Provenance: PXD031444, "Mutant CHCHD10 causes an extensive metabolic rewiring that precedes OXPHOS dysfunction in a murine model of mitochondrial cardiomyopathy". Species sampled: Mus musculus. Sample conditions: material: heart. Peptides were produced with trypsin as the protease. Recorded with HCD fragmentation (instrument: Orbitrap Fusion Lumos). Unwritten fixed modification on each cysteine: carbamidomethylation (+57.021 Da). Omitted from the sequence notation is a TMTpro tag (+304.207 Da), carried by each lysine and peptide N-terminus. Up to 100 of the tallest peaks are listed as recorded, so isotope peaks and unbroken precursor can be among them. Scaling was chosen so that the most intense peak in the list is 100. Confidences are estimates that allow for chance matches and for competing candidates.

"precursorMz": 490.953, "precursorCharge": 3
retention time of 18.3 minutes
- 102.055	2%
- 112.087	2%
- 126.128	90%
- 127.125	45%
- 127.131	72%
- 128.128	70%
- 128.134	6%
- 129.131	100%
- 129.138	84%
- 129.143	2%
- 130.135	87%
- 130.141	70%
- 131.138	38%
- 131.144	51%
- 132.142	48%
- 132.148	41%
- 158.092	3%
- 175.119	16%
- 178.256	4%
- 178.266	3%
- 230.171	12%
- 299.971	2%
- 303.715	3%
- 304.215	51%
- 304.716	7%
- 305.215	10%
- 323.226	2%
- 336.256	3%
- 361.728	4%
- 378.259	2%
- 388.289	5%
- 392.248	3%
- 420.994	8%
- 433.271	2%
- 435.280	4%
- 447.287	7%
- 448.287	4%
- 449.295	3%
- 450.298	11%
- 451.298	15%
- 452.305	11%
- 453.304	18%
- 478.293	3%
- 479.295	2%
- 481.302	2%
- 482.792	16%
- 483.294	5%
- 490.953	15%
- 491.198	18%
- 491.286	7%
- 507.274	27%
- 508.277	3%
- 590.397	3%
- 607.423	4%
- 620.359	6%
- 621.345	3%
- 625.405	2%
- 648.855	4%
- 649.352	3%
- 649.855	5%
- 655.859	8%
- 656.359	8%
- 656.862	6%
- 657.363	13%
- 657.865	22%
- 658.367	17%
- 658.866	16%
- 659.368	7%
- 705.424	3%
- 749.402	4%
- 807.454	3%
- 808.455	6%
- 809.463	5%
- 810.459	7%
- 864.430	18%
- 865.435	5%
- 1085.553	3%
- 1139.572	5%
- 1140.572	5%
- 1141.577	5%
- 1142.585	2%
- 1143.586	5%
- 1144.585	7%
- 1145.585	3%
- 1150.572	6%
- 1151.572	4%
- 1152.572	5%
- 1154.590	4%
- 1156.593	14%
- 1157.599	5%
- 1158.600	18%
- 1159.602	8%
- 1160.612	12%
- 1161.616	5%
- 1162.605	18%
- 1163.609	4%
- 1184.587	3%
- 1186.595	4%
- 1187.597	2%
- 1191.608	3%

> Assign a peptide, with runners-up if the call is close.
SDLEDKR (prob. 99%)

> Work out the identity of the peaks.
* 102.055 = Imm-E
* 112.087 = Imm-R-NH3
* 126.128 = reporter ion
* 127.125 = reporter ion
* 127.131 = reporter ion
* 128.128 = reporter ion
* 128.134 = reporter ion
* 129.131 = reporter ion
* 129.138 = reporter ion
* 129.143 = reporter ion
* 130.135 = reporter ion
* 130.141 = reporter ion
* 131.138 = reporter ion
* 131.144 = reporter ion
* 132.142 = reporter ion
* 132.148 = reporter ion
* 158.092 = y1-NH3
* 175.119 = y1
* 304.215 = y2++
* 304.716 = y2++ iso1
* 305.215 = intact tag
* 361.728 = y3++
* 392.248 = b1
* 482.792 = y5++
* 483.294 = y5++ iso1
* 490.953 = precursor+++
* 491.286 = precursor+++ iso1
* 507.274 = b2
* 508.277 = b2 iso1
* 590.397 = y2-NH3
* 607.423 = y2
* 620.359 = b3
* 705.424 = y3-NH3
* 749.402 = b4
* 864.430 = b5
* 865.435 = b5 iso1

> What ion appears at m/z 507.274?
m/z 507.274 represents b2, namely the first 2 residues (SD), charge 1+.

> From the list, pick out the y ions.
y1, y2, y3 and y5.

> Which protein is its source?
Dynein axonemal heavy chain 12 (Dnah12, Q3V0Q1), residues 1846 to 1852; the same sequence is also encoded elsewhere (other genes: 1).